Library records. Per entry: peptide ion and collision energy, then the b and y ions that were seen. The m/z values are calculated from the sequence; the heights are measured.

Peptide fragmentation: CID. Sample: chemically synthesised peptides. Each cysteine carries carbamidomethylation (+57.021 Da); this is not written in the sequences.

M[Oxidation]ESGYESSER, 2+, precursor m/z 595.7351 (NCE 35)
peak 175.119 18 = y1
peak 277.085 355 = b2
peak 304.138 43 = y5++
peak 304.162 43 = y2
peak 364.117 113 = b3
peak 391.194 164 = y3
peak 414.180 12 = y7++
peak 421.139 36 = b4
peak 457.696 50 = y8++
peak 478.226 518 = y4
peak 522.217 31 = y9++
peak 584.202 139 = b5
peak 607.268 548 = y5
peak 713.245 94 = b6
peak 770.332 161 = y6
peak 800.277 48 = b7
peak 827.353 516 = y7
peak 887.309 13 = b8
peak 914.385 999 = y8
peak 1016.351 34 = b9
peak 1043.428 59 = y9

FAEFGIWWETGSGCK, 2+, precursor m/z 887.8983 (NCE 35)
peak 307.143 20 = y2
peak 348.155 76 = b3
peak 364.165 44 = y3
peak 451.197 77 = y4
peak 495.224 42 = b4
peak 508.218 156 = y5
peak 552.245 43 = b5
peak 555.737 9 = y9++
peak 609.266 305 = y6
peak 612.279 14 = y10++
peak 665.329 305 = b6
peak 714.324 102 = y12++
peak 738.309 330 = y7
peak 778.846 94 = y13++
peak 814.364 36 = y14++
peak 851.409 267 = b7
peak 924.388 619 = y8
peak 1037.488 158 = b8
peak 1110.467 999 = y9
peak 1166.531 173 = b9
peak 1223.551 130 = y10
peak 1267.578 74 = b10
peak 1280.573 262 = y11
peak 1324.600 46 = b11
peak 1411.632 65 = b12
peak 1427.641 178 = y12
peak 1468.653 29 = b13
peak 1556.684 32 = y13
peak 1627.721 6 = y14
peak 1628.684 79 = b14

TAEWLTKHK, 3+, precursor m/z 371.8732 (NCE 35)
peak 142.589 1 = y2++
peak 147.113 17 = y1
peak 173.092 235 = b2
peak 206.637 1 = y3++
peak 257.161 11 = y4++
peak 284.172 24 = y2
peak 302.135 14 = b3
peak 313.703 7 = y5++
peak 406.742 74 = y6++
peak 412.267 8 = y3
peak 415.724 4 = b7++
peak 471.264 999 = y7++
peak 484.253 45 = b8++
peak 488.214 4 = b4
peak 506.782 249 = y8++
peak 513.314 18 = y4
peak 601.298 6 = b5
peak 626.398 11 = y5
peak 702.346 2 = b6
peak 812.478 2 = y6
peak 830.441 2 = b7

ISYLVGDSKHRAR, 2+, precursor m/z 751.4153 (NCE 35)
peak 246.156 85 = y2
peak 364.187 439 = b3
peak 377.725 999 = y6++
peak 402.257 103 = y3
peak 435.239 111 = y7++
peak 477.271 231 = b4
peak 513.284 126 = y9++
peak 539.316 266 = y4
peak 569.826 91 = y10++
peak 576.339 289 = b5
peak 628.841 166 = b11++
peak 633.361 57 = b6
peak 651.357 296 = y11++
peak 664.359 202 = b12++
peak 667.411 112 = y5
peak 694.873 631 = y12++
peak 754.443 87 = y6
peak 835.420 48 = b8
peak 869.470 226 = y7
peak 926.492 155 = y8
peak 963.515 32 = b9
peak 1025.560 76 = y9
peak 1100.573 19 = b10
peak 1138.644 16 = y10
peak 1256.675 102 = b11
peak 1301.707 5 = y11
peak 1327.712 267 = b12

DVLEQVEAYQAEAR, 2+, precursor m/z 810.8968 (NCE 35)
peak 246.156 96 = y2
peak 328.187 59 = b3
peak 375.199 151 = y3
peak 446.236 290 = y4
peak 457.229 119 = b4
peak 469.222 87 = y8++
peak 574.294 506 = y5
peak 585.288 126 = b5
peak 684.356 592 = b6
peak 737.358 642 = y6
peak 753.383 25 = y13++
peak 808.395 7 = y7
peak 813.399 7 = b7
peak 884.436 413 = b8
peak 937.437 999 = y8
peak 1036.506 389 = y9
peak 1047.499 487 = b9
peak 1164.564 293 = y10
peak 1175.558 207 = b10
peak 1246.595 178 = b11
peak 1293.607 108 = y11
peak 1375.638 164 = b12
peak 1406.691 11 = y12
peak 1446.675 80 = b13
peak 1505.759 2 = y13

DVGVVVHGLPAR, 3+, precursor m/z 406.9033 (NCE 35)
peak 172.108 2 = y3++
peak 175.119 1 = y1
peak 215.103 185 = b2
peak 246.156 1 = y2
peak 257.161 1 = y5++
peak 272.124 9 = b3
peak 325.690 7 = y6++
peak 343.209 34 = y3
peak 371.193 31 = b4
peak 375.224 44 = y7++
peak 424.759 120 = y8++
peak 438.751 16 = b9++
peak 456.293 1 = y4
peak 470.261 9 = b5
peak 474.293 40 = y9++
peak 487.277 4 = b10++
peak 502.804 999 = y10++
peak 513.314 6 = y5
peak 552.338 7 = y11++
peak 569.329 3 = b6
peak 650.373 2 = y6
peak 749.442 1 = y7
peak 763.410 1 = b8
peak 848.510 1 = y8
peak 876.494 1 = b9

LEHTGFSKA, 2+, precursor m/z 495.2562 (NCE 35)
peak 218.150 41 = y2
peak 241.124 1 = b4++
peak 243.134 97 = b2
peak 255.140 1 = y5++
peak 305.182 51 = y3
peak 343.169 6 = b6++
peak 374.193 999 = y7++
peak 380.193 152 = b3
peak 386.685 3 = b7++
peak 438.714 68 = y8++
peak 450.732 381 = b8++
peak 452.250 31 = y4
peak 481.241 83 = b4
peak 509.272 164 = y5
peak 538.262 21 = b5
peak 610.320 288 = y6
peak 685.330 114 = b6
peak 747.378 317 = y7
peak 772.362 190 = b7
peak 876.421 26 = y8
peak 900.457 9 = b8

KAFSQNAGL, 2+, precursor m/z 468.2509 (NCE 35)
peak 132.102 8 = y1
peak 189.123 460 = y2
peak 200.139 43 = b2
peak 260.160 97 = y3
peak 281.653 1 = b5++
peak 338.674 28 = b6++
peak 347.208 342 = b3
peak 374.193 337 = b7++
peak 374.203 337 = y4
peak 402.704 207 = b8++
peak 434.240 117 = b4
peak 502.262 100 = y5
peak 562.298 256 = b5
peak 589.294 365 = y6
peak 676.341 244 = b6
peak 736.362 99 = y7
peak 747.378 999 = b7
peak 804.400 638 = b8
peak 807.400 6 = y8

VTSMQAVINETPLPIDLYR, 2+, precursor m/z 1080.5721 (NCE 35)
peak 338.182 28 = y2
peak 419.196 10 = b4
peak 451.266 91 = y3
peak 547.254 42 = b5
peak 566.293 124 = y4
peak 618.292 76 = b6
peak 679.377 11 = y5
peak 717.360 165 = b7
peak 722.396 7 = y12++
peak 776.430 764 = y6
peak 830.444 175 = b8
peak 871.478 23 = y15++
peak 889.514 46 = y7
peak 944.487 74 = b9
peak 980.514 201 = y17++
peak 986.567 999 = y8
peak 1031.038 16 = y18++
peak 1073.530 9 = b10
peak 1087.615 300 = y9
peak 1174.577 256 = b11
peak 1216.657 145 = y10
peak 1271.630 8 = b12
peak 1330.700 647 = y11
peak 1384.714 262 = b13
peak 1443.784 490 = y12
peak 1481.767 4 = b14
peak 1542.853 131 = y13
peak 1594.851 94 = b15
peak 1613.890 145 = y14
peak 1709.878 45 = b16
peak 1741.948 26 = y15
peak 1822.962 50 = b17
peak 1872.989 13 = y16
peak 1960.021 7 = y17
peak 1986.025 59 = b18

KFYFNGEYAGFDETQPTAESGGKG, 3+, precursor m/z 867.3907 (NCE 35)
peak 261.156 4 = y3
peak 276.171 5 = b2
peak 303.148 9 = y7++
peak 318.177 23 = y4
peak 379.187 10 = b6++
peak 402.198 82 = y9++
peak 405.209 84 = y5
peak 439.234 27 = b3
peak 466.228 29 = y10++
peak 516.751 50 = y11++
peak 525.240 22 = b8++
peak 534.252 88 = y6
peak 581.273 28 = y12++
peak 586.302 52 = b4
peak 589.269 25 = b10++
peak 605.289 78 = y7
peak 662.803 45 = b11++
peak 700.345 32 = b5
peak 706.337 59 = y8
peak 712.320 26 = y14++
peak 720.317 78 = b12++
peak 740.831 34 = y15++
peak 757.367 112 = b6
peak 776.350 118 = y16++
peak 784.838 55 = b13++
peak 803.389 999 = y9
peak 835.362 655 = b14++
peak 857.881 391 = y17++
peak 886.409 83 = b7
peak 899.391 490 = b15++
peak 922.403 15 = y18++
peak 931.448 107 = y10
peak 947.918 45 = b16++
peak 950.913 19 = y19++
peak 998.442 57 = b17++
peak 1007.935 12 = y20++
peak 1032.496 119 = y11
peak 1033.960 83 = b18++
peak 1049.473 74 = b8
peak 1081.469 50 = y21++
peak 1098.481 192 = b19++
peak 1120.510 80 = b9
peak 1141.997 50 = b20++
peak 1161.538 58 = y12
peak 1163.001 46 = y22++
peak 1170.508 27 = b21++
peak 1177.531 46 = b10
peak 1199.019 47 = b22++
peak 1236.535 17 = y23++
peak 1263.066 22 = b23++
peak 1276.565 83 = y13
peak 1324.600 70 = b11
peak 1423.634 4 = y14
peak 1439.627 16 = b12
peak 1480.655 7 = y15
peak 1551.692 3 = y16
peak 1568.669 25 = b13
peak 1669.717 26 = b14
peak 1797.776 21 = b15

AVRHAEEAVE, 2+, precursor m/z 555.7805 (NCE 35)
peak 171.113 3 = b2
peak 247.129 37 = y2
peak 268.159 1 = b5++
peak 318.166 8 = y3
peak 327.214 12 = b3
peak 332.680 14 = b6++
peak 397.201 57 = b7++
peak 432.720 999 = b8++
peak 447.209 20 = y4
peak 464.273 16 = b4
peak 470.728 6 = y8++
peak 482.254 961 = b9++
peak 520.262 3 = y9++
peak 535.310 27 = b5
peak 576.251 6 = y5
peak 647.288 4 = y6
peak 664.353 44 = b6
peak 784.347 15 = y7
peak 793.395 49 = b7
peak 864.432 158 = b8
peak 940.448 7 = y8
peak 963.501 43 = b9